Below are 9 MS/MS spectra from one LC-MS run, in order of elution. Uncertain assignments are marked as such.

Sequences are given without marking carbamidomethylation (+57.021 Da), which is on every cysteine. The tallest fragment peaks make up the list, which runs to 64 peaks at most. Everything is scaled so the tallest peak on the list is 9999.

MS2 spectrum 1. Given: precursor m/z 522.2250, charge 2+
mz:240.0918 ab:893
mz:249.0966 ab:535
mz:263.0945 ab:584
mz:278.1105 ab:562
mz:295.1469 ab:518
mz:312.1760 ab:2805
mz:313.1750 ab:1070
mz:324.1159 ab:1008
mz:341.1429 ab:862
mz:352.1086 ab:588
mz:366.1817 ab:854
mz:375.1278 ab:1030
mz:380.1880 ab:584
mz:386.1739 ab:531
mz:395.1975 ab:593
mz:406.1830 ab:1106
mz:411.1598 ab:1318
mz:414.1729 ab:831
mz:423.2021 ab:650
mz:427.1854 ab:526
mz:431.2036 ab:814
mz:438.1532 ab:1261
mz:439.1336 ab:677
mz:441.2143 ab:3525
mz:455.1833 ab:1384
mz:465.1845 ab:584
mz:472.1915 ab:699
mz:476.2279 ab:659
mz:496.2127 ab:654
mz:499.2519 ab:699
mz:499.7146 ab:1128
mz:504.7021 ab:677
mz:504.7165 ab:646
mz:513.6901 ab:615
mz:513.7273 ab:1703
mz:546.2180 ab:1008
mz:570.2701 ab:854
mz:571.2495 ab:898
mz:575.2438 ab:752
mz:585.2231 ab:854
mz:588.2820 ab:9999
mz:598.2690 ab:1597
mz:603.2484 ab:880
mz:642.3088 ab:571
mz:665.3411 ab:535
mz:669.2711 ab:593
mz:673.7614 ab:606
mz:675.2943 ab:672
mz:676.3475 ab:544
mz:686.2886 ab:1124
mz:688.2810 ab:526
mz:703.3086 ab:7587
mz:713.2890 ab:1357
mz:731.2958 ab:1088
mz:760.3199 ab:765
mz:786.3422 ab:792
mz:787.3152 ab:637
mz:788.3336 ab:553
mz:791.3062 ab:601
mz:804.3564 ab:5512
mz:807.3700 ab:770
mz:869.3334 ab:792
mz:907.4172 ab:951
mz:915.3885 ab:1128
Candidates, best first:
1) [Gln->pyro-Glu]-QQTDFEHR (confidence 99%)
Calculated monoisotopic mass: 1042.4468 Da
Precursor mass error: -10.9 ppm
Matched intensity: 54%
Backbone bonds with an ion: 6 of 7
Precursor neutral mass: 1042.435 Da
Order not fixed by the main ion series: Q1-Q2
Identified fragments: y4 588.2820; y5 703.3086; y6 804.3564; y3 441.2143; y2 312.1760; b4-H2O 438.1532; y7-NH3 915.3885; y5-NH3 686.2886; b3-NH3 324.1159; y4-NH3 571.2495; b2 240.0918; b3 341.1429; y4-H2O 570.2701; b5-H2O 585.2231; internal FEH 414.1729; y6-H2O 786.3422; b7 869.3334; y3-H2O 423.2021; y2-NH3 295.1469

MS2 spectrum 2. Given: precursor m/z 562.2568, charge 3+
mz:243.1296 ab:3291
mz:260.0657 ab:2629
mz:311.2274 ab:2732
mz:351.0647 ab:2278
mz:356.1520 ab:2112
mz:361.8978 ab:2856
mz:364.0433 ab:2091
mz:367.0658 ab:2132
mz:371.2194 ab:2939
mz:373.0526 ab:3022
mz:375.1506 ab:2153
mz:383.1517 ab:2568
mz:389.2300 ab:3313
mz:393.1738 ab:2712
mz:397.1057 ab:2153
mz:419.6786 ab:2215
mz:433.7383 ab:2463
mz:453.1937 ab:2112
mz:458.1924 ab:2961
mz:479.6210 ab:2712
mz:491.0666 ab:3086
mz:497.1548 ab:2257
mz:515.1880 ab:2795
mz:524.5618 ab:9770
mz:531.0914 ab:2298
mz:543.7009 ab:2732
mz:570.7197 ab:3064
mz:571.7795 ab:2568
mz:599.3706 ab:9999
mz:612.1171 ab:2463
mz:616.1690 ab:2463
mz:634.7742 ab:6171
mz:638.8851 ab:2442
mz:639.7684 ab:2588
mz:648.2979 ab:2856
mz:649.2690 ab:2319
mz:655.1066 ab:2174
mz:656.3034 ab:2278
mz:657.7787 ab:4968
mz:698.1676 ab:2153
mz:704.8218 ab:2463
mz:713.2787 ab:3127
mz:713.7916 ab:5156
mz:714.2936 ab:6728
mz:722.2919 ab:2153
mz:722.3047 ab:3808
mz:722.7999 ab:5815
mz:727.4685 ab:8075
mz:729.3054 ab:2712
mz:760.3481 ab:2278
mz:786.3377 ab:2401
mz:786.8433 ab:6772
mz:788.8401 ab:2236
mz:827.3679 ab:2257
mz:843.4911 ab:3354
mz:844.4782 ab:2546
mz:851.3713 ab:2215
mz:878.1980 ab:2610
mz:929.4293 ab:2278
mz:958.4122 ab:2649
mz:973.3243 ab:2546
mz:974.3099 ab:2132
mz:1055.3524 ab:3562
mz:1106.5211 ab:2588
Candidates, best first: no peptide assigned
Precursor neutral mass: 1683.749 Da

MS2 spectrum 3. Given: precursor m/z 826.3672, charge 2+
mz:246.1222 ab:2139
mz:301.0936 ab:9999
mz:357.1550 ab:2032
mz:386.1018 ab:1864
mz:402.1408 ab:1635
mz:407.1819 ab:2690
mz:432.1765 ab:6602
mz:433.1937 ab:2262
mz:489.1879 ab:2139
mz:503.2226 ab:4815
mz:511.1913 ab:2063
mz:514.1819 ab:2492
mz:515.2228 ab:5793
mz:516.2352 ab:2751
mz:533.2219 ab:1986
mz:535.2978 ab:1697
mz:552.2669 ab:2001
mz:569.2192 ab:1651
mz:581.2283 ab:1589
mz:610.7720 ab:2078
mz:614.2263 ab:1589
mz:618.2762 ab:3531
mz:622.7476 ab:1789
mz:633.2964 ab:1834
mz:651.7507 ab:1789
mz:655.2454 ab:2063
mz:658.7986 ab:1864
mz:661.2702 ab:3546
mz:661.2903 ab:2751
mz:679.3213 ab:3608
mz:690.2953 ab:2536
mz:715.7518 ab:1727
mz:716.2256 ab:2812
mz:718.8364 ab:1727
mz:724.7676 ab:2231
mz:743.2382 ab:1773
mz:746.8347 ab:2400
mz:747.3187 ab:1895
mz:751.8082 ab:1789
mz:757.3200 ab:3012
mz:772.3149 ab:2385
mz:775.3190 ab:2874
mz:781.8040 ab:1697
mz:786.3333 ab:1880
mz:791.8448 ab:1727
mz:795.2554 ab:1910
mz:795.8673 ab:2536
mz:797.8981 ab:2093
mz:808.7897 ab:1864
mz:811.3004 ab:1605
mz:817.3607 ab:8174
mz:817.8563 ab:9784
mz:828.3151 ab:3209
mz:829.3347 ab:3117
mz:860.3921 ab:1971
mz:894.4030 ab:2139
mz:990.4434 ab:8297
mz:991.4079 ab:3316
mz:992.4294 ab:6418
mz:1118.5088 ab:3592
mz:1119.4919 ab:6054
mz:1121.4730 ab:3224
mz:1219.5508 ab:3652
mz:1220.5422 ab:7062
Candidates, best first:
1) ERM[Oxidation]TQAEEESRNR (confidence 30%)
Precursor neutral mass: 1650.720 Da
Identified fragments: prec-NH3^2+ 817.8563; y8 990.4434; prec-H2O^2+ 817.3607; y10 1219.5508; y9 1118.5088; b8 991.4079; b3 433.1937

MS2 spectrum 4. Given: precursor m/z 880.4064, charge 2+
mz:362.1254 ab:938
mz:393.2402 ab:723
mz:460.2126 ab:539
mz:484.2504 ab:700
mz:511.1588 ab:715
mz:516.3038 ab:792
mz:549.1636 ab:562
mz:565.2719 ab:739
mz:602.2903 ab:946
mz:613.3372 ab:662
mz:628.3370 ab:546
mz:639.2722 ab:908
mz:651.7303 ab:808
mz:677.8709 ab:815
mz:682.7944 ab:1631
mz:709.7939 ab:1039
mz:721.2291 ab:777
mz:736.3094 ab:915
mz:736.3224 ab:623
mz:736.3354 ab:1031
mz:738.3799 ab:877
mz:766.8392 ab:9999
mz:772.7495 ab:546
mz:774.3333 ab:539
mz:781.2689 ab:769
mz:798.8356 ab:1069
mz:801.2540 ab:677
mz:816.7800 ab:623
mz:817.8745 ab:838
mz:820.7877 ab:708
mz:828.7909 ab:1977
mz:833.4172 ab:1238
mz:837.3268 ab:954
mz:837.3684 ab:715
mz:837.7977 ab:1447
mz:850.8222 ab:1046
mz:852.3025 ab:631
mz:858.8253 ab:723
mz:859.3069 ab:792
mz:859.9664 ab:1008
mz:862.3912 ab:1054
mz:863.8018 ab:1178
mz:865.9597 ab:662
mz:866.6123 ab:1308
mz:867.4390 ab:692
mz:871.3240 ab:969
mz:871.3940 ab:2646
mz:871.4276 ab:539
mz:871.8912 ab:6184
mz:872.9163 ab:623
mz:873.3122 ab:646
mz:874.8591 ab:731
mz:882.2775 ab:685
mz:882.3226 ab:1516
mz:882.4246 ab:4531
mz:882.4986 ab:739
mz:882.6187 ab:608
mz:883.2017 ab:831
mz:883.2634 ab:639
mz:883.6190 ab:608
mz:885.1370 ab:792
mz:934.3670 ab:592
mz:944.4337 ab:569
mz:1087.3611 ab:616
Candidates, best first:
1) QVPASHDSELMASMTR (confidence 85%)
Calculated monoisotopic mass: 1758.8029 Da
Precursor mass error: -2.6 ppm
Matched intensity: 31%
Backbone bonds with an ion: 4 of 15
Precursor neutral mass: 1758.798 Da
Order not fixed by the main ion series: Q1-V2, P3-A4, H6-M11, A12-R16
Identified fragments: y14^2+ 766.8392; prec-NH3^2+ 871.8912; prec-H2O^2+ 871.3940; y12^2+ 682.7944; y13-NH3^2+ 709.7939; y11^2+ 639.2722; y5 565.2719

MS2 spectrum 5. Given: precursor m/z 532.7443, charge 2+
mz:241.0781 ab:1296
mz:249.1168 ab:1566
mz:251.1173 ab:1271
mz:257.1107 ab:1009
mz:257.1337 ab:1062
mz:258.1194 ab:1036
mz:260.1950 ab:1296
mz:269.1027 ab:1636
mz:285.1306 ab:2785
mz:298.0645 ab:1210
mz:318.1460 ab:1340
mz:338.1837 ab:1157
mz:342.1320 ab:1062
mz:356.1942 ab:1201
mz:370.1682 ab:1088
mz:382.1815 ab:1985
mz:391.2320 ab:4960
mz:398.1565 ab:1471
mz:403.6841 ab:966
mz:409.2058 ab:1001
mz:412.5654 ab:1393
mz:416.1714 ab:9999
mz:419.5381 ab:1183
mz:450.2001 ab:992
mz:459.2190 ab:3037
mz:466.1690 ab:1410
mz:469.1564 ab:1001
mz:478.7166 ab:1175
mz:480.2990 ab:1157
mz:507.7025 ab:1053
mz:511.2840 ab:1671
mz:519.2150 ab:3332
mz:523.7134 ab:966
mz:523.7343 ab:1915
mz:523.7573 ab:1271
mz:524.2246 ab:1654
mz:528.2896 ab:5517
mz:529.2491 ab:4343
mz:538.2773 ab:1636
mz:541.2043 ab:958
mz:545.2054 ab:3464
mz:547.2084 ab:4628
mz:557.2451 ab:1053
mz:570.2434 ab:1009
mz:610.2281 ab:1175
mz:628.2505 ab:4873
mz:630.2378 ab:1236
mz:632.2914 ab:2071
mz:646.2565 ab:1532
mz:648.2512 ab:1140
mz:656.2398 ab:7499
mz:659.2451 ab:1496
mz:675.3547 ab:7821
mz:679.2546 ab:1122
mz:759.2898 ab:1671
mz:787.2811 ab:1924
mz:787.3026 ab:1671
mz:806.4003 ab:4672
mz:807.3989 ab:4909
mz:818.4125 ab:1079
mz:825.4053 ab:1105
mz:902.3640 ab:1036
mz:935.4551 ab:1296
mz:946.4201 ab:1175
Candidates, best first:
1) EEMFHMLK (confidence 95%)
Calculated monoisotopic mass: 1063.4831 Da
Precursor mass error: -8.5 ppm
Matched intensity: 43%
Backbone bonds with an ion: 6 of 7
Precursor neutral mass: 1063.474 Da
Order not fixed by the main ion series: L7-K8
Identified fragments: internal MFH 416.1714; y5 675.3547; b5-H2O 656.2398; y4 528.2896; y3 391.2320; y6 806.4003; internal MFHM 547.2084; y7-H2O^2+ 459.2190; b6-H2O 787.2811; prec-H2O^2+ 523.7343; prec-NH3^2+ 524.2246; b2-H2O 241.0781; y2 260.1950; y7 935.4551; y5^2+ 338.1837

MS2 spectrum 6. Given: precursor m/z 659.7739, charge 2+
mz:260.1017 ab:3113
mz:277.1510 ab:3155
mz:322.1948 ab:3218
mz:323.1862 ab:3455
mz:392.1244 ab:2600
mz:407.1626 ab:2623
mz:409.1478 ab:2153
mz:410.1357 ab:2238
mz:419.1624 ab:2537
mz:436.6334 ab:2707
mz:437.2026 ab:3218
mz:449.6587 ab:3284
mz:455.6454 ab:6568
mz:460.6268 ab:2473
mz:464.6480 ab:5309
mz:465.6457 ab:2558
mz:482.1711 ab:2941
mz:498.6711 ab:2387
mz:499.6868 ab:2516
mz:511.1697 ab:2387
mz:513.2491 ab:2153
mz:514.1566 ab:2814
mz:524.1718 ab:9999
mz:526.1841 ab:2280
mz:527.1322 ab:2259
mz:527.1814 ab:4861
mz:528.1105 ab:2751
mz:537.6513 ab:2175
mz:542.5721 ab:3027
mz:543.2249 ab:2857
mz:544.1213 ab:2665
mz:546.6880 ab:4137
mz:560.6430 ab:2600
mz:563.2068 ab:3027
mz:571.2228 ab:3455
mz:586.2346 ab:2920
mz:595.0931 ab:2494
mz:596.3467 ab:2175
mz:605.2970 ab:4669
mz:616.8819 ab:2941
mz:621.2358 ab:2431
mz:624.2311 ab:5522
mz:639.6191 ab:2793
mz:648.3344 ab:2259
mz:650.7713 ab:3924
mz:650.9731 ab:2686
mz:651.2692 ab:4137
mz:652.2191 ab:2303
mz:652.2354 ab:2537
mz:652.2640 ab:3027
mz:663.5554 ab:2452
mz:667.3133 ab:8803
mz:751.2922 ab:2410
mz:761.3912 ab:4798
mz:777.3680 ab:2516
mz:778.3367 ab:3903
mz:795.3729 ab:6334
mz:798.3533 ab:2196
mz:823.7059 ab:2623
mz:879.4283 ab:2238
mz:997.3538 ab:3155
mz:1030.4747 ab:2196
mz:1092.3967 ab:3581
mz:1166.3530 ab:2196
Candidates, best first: unassigned
Precursor neutral mass: 1317.533 Da

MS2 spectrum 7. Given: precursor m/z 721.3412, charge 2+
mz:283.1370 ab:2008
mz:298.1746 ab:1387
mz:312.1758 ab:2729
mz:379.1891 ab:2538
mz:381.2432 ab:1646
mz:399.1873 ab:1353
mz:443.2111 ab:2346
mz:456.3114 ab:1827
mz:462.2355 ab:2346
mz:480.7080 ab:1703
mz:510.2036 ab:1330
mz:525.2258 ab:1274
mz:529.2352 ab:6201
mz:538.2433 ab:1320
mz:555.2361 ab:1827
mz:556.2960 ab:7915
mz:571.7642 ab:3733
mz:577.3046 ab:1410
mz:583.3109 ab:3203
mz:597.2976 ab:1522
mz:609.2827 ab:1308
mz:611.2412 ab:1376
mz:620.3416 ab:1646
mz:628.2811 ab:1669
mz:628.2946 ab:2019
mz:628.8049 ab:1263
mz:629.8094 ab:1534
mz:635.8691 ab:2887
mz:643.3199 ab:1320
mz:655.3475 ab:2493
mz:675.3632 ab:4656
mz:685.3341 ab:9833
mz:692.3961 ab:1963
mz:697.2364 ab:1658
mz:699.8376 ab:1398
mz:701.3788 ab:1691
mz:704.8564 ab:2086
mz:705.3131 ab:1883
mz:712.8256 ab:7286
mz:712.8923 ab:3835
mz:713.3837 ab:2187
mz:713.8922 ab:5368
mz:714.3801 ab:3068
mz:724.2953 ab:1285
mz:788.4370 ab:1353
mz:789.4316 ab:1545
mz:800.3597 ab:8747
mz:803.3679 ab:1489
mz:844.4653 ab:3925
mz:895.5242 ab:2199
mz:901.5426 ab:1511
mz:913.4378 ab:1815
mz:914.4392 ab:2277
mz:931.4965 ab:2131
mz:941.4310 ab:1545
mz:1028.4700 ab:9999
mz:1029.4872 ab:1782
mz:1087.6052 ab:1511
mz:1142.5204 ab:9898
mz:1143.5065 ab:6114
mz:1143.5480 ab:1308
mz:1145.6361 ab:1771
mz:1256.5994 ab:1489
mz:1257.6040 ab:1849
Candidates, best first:
1) WLNDLDELMHR (confidence 99%)
Calculated monoisotopic mass: 1440.6820 Da
Precursor mass error: -9.8 ppm
Matched intensity: 40%
Backbone bonds with an ion: 9 of 10
Precursor neutral mass: 1440.668 Da
Order not fixed by the main ion series: H10-R11
Identified fragments: y8 1028.4700; y9 1142.5204; y5 685.3341; y6 800.3597; y4 556.2960; prec-NH3^2+ 712.8256; b4 529.2352; y9^2+ 571.7642; y2 312.1758; y3 443.2111; y10^2+ 628.2946; y7 913.4378

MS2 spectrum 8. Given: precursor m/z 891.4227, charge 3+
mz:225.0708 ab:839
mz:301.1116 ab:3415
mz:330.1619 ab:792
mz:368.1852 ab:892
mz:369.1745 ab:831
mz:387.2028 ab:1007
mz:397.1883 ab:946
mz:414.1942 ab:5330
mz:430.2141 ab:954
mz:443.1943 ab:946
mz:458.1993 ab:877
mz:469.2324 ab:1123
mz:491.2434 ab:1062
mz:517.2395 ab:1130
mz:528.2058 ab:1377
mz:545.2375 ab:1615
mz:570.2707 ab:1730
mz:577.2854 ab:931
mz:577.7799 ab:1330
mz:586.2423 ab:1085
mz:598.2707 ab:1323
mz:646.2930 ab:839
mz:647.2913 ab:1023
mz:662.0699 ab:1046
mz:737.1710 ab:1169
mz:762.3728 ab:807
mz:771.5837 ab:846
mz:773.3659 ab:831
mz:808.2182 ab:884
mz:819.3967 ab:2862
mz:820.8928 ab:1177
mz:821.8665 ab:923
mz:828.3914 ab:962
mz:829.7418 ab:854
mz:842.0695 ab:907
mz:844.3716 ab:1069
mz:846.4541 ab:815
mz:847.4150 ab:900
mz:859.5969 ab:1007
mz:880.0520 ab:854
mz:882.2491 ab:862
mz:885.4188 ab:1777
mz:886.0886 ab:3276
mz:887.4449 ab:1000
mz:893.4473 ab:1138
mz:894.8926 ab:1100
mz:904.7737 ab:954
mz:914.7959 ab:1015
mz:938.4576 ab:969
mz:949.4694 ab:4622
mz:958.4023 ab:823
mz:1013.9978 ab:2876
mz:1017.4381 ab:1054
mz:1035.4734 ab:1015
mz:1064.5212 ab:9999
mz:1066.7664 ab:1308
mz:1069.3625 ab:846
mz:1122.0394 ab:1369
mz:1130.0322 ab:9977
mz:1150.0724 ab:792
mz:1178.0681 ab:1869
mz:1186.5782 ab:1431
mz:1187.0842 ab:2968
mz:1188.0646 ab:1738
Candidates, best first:
1) DGQLMTELFNQLESQHHFQIEK (confidence 90%)
Calculated monoisotopic mass: 2671.2701 Da
Precursor mass error: -8.9 ppm
Matched intensity: 55%
Backbone bonds with an ion: 9 of 21
Precursor neutral mass: 2671.246 Da
Order not fixed by the main ion series: D1-Q3, L8-F9, Q11-E13, S14-Q15, H16-K22
Identified fragments: y17^2+ 1064.5212; y18^2+ 1130.0322; b4 414.1942; y15^2+ 949.4694; b3 301.1116; y19^2+ isotope 1187.0842; y16^2+ 1013.9978; y13^2+ 819.3967; y19-NH3^2+ 1178.0681; prec-H2O^3+ 885.4188; b5 545.2375; y19^2+ 1186.5782; b5-NH3 528.2058; a5 517.2395; internal TELF 491.2434; b9 1035.4734; y7 938.4576; y9^2+ 577.2854; b6 646.2930; y12^2+ 762.3728; internal LES 330.1619

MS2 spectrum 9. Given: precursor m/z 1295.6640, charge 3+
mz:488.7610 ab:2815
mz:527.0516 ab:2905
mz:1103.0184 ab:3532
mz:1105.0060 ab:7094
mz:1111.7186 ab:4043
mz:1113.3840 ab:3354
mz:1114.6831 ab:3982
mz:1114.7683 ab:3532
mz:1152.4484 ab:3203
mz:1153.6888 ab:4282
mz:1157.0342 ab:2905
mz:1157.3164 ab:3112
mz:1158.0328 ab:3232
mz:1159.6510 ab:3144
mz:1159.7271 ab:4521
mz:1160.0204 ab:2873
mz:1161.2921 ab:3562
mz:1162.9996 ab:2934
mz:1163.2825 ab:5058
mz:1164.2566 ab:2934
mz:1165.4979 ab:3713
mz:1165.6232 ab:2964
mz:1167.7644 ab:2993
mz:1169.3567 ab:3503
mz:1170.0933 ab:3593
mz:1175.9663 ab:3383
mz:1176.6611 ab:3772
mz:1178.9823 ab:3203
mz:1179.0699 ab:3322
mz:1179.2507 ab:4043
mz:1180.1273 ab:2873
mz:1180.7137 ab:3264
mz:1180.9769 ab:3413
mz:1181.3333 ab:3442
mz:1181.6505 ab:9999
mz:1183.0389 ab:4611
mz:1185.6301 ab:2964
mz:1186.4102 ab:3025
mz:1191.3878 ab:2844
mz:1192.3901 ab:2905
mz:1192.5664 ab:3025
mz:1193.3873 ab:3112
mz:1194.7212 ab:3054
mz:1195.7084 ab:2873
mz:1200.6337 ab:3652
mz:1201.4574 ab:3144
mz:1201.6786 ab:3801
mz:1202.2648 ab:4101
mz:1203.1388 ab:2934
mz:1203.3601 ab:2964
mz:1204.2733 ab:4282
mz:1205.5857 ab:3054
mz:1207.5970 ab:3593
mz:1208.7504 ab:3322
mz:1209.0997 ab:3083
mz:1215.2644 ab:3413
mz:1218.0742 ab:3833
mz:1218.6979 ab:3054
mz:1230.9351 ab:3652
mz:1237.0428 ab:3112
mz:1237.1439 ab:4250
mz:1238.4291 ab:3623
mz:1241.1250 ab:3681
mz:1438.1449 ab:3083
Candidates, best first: not identified
Precursor neutral mass: 3883.970 Da

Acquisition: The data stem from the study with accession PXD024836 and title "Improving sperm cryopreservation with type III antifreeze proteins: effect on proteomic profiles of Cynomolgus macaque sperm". Recorded for this sample: organism: Macaca fascicularis; material: sperm. Cleaved with trypsin. Acquisition was done on timsTOF Pro.